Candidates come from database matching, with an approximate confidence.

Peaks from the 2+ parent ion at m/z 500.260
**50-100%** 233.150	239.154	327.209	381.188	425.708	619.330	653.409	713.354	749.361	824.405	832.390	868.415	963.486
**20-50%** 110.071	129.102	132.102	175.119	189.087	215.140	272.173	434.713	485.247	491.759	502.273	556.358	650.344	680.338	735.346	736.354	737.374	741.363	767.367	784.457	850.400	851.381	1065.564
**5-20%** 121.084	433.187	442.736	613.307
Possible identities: {"KDHPTTSTL": 0.98}
PTMs: none
Explained intensity: 35%
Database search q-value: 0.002
Species: Homo sapiens
Annotated peaks: 110.071 immonium H; 132.102 y1; 215.140 y2-H2O; 233.150 y2; 381.188 b3; 425.708 b8-H2O(2+); 434.713 b8(2+); 619.330 y6; 680.338 b6; 749.361 b7-H2O; 767.367 b7; 850.400 b8-H2O; 868.415 b8

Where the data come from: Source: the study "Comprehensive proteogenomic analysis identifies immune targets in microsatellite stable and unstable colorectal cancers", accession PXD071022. Sampled organism(s): Homo sapiens. Sample details: material: primary tumor tissue (colon); clinical group: colorectal adenocarcinoma; extract: HLA class I peptides (W6/32 immunoprecipitation). Proteolytic digestion was not part of the sample preparation. For these measurements the instrument was Orbitrap Ascend.